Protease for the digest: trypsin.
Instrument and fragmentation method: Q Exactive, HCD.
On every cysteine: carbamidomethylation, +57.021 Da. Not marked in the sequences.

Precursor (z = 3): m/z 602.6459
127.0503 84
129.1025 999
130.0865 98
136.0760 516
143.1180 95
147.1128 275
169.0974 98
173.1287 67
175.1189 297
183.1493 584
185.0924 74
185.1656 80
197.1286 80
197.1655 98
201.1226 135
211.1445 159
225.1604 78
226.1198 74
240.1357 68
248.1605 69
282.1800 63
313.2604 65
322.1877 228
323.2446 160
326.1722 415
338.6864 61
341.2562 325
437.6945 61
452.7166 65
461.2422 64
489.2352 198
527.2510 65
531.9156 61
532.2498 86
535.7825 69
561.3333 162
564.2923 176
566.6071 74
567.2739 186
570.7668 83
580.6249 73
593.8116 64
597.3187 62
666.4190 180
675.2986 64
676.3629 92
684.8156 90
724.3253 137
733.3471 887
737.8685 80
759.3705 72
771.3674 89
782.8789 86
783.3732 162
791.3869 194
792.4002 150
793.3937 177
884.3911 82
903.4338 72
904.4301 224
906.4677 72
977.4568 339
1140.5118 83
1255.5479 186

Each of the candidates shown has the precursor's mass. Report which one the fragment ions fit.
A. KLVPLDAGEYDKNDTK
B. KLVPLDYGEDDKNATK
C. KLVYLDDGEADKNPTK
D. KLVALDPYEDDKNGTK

B, i.e. KLVPLDYGEDDKNATK. Ion types: b and y; matched: 10 for A, 16 for B, 5 for C and 5 for D.

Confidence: almost certain
Peak identities: 129.1025 [y1-H2O] | 130.0865 [y1-NH3] | 136.0760 [immonium Y] | 147.1128 [y1] | 197.1286 [VP internal] | 211.1445 [b4-NH3 2+] | 225.1604 [b2-NH3] | 248.1605 [y2] | 313.2604 [a3] | 323.2446 [b3-H2O] | 326.1722 [PLD internal] | 338.6864 [y6 2+] | 341.2562 [b3] | 489.2352 [y9 2+] | 561.3333 [y5] | 570.7668 [y10 2+] | 666.4190 [b6] | 675.2986 [PLDYGE internal] | 676.3629 [y6] | 684.8156 [y12 2+] | 724.3253 [y13-H2O 2+] | 733.3471 [y13 2+] | 771.3674 [b14-NH3 2+] | 782.8789 [y14 2+] | 791.3869 [y7] | 977.4568 [y9] | 1140.5118 [y10] | 1255.5479 [y11]